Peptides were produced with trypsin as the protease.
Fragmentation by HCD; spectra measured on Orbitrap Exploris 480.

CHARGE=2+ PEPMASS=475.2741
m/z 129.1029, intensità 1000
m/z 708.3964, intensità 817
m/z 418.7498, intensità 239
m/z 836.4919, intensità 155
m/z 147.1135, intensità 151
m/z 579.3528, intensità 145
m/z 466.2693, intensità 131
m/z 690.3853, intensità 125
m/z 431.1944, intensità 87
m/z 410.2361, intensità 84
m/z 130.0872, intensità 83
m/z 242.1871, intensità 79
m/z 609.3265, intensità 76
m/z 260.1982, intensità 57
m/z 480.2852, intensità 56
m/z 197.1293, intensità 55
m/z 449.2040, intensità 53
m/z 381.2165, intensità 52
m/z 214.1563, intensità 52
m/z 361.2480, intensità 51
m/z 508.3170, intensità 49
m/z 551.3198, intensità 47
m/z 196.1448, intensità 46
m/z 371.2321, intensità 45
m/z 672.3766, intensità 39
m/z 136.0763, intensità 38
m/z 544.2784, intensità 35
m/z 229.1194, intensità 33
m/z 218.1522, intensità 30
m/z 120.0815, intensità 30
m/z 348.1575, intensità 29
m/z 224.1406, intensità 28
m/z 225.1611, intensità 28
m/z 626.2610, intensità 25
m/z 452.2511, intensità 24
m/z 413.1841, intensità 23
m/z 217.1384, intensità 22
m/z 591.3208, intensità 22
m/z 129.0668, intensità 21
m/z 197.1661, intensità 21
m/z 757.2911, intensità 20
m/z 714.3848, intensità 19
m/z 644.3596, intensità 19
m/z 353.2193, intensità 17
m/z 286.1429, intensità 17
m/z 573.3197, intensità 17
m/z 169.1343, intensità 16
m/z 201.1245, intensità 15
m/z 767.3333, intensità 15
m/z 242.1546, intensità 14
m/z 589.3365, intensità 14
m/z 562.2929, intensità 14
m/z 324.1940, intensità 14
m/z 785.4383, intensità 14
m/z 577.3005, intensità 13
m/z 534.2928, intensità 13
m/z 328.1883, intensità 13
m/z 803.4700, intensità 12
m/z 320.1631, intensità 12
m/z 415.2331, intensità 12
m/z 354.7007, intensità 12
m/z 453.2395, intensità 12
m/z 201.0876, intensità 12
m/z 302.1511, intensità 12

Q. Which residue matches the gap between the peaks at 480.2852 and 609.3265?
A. Gap 129.0413: glutamate (E), residue mass 129.0426.

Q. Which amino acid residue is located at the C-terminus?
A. Lysine (K)

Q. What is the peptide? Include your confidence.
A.
* QIVEVYAK (prob. 0.99)

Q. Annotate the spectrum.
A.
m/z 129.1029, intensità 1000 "y1-H2O+"
m/z 708.3964, intensità 817 "y6+"
m/z 418.7498, intensità 239 "?"
m/z 836.4919, intensità 155 "?"
m/z 147.1135, intensità 151 "y1+"
m/z 579.3528, intensità 145 "?"
m/z 466.2693, intensità 131 "parent-H2O++"
m/z 690.3853, intensità 125 "y6-H2O+"
m/z 431.1944, intensità 87 "?"
m/z 410.2361, intensità 84 "?"
m/z 130.0872, intensità 83 "y1-NH3+"
m/z 242.1871, intensità 79 "?"
m/z 609.3265, intensità 76 "y5+"
m/z 260.1982, intensità 57 "?"
m/z 480.2852, intensità 56 "y4+"
m/z 197.1293, intensità 55 "?"
m/z 449.2040, intensità 53 "?"
m/z 381.2165, intensità 52 "y3+"
m/z 214.1563, intensità 52 "a2+"
m/z 361.2480, intensità 51 "?"
m/z 508.3170, intensità 49 "?"
m/z 551.3198, intensità 47 "b5-H2O+"
m/z 196.1448, intensità 46 "?"
m/z 371.2321, intensità 45 "?"
m/z 672.3766, intensità 39 "?"
m/z 136.0763, intensità 38 "imm Y"
m/z 544.2784, intensità 35 "?"
m/z 229.1194, intensità 33 "int. VE"
m/z 218.1522, intensità 30 "y2+"
m/z 120.0815, intensità 30 "?"
m/z 348.1575, intensità 29 "?"
m/z 224.1406, intensità 28 "b2-H2O+"
m/z 225.1611, intensità 28 "?"
m/z 626.2610, intensità 25 "?"
m/z 452.2511, intensità 24 "b4-H2O+"
m/z 413.1841, intensità 23 "?"
m/z 217.1384, intensità 22 "?"
m/z 591.3208, intensità 22 "y5-H2O+"
m/z 129.0668, intensità 21 "?"
m/z 197.1661, intensità 21 "?"
m/z 757.2911, intensità 20 "?"
m/z 714.3848, intensità 19 "b6-H2O+"
m/z 644.3596, intensità 19 "?"
m/z 353.2193, intensità 17 "?"
m/z 286.1429, intensità 17 "?"
m/z 573.3197, intensità 17 "?"
m/z 169.1343, intensità 16 "?"
m/z 201.1245, intensità 15 "y2-NH3+"
m/z 767.3333, intensità 15 "?"
m/z 242.1546, intensità 14 "b2+"
m/z 589.3365, intensità 14 "?"
m/z 562.2929, intensità 14 "?"
m/z 324.1940, intensità 14 "b3-NH3+"
m/z 785.4383, intensità 14 "?"
m/z 577.3005, intensità 13 "?"
m/z 534.2928, intensità 13 "?"
m/z 328.1883, intensità 13 "int. VEV"
m/z 803.4700, intensità 12 "y7-H2O+"
m/z 320.1631, intensità 12 "?"
m/z 415.2331, intensità 12 "?"
m/z 354.7007, intensità 12 "y6++"
m/z 453.2395, intensità 12 "b4-NH3+"
m/z 201.0876, intensità 12 "?"
m/z 302.1511, intensità 12 "?"

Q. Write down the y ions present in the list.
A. y1, y2, y3, y4, y5 and y6.

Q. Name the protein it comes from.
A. Dissimilatory-type sulfite reductase subunit beta (dsrB, A0A4P6HUH6, Solidesulfovibrio carbinolicus), residues 322 to 329.

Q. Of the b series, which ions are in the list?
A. b2.

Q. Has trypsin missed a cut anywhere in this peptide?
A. None present.